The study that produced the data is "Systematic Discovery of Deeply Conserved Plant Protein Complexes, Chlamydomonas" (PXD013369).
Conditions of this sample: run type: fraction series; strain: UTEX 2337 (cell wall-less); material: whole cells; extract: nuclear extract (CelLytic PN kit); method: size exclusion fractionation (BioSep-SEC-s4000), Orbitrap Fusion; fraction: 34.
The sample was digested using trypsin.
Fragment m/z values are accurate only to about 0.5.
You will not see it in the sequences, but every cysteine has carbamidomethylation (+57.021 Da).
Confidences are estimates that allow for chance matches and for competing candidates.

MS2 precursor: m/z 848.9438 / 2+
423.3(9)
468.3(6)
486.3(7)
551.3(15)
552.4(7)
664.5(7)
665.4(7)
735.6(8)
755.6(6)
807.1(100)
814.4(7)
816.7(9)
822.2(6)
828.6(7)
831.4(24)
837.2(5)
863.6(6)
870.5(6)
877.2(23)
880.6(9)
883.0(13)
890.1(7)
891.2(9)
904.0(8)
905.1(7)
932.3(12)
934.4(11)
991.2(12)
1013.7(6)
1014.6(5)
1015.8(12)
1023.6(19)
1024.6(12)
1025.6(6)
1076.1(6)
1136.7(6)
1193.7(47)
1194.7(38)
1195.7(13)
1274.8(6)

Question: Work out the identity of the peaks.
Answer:
| m/z | ion |
|---|---|
| 423.3 | y3 |
| 486.3 | b5-H2O |
| 551.3 | y5 |
| 552.4 | y5 iso1 |
| 664.5 | y6 |
| 735.6 | y7 |
| 863.6 | y8 |
| 1023.6 | y9 |
| 1024.6 | y9 iso1 |
| 1136.7 | y10 |
| 1193.7 | y11 |
| 1194.7 | y11 iso1 |
| 1274.8 | b13 |

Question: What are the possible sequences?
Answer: STTTIGLCQALGAYLK (prob. 0.99)

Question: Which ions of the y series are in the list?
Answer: y3, y5, y6, y7, y8, y9, y10 and y11.

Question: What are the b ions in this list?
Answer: b13.

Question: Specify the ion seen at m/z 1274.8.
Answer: It is b13 at m/z 1274.8: the first 13 residues (STTTIGLCQALGA), charge 1+.

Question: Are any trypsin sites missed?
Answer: None were missed.